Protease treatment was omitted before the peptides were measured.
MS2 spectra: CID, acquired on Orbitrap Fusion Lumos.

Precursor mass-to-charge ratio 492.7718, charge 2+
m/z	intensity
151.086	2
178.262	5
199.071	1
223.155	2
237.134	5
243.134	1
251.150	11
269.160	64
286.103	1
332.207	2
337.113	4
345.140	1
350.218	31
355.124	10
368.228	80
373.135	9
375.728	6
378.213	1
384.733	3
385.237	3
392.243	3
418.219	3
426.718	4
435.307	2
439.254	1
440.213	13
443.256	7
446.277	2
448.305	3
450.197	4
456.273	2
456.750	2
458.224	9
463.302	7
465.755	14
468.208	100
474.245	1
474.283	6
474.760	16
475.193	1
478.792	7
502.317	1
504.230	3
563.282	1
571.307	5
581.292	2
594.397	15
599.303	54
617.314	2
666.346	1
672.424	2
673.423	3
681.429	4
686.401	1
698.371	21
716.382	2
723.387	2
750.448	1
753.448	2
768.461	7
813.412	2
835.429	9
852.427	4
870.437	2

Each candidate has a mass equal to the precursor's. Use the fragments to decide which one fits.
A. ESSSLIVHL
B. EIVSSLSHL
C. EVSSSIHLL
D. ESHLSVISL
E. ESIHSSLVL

A
Series b and y, matched ions: 9 for A, 3 for B, 0 for C, 2 for D and 2 for E.

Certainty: very strong, 99%
Peak assignments: 199.071: b_2-18; 237.134: int(VH); 251.150: y_2-18; 269.160: y_2; 286.103: b_3-18; 350.218: y_3-18; 368.228: y_3; 373.135: b_4-18; 375.728: y_7-18^2; 384.733: y_7^2; 418.219: b_8-18^2; 463.302: y_4-18; 504.230: b_5; 594.397: y_5; 599.303: b_6-18; 617.314: b_6; 681.429: y_6; 698.371: b_7-18; 716.382: b_7; 750.448: y_7-18; 768.461: y_7; 835.429: b_8-18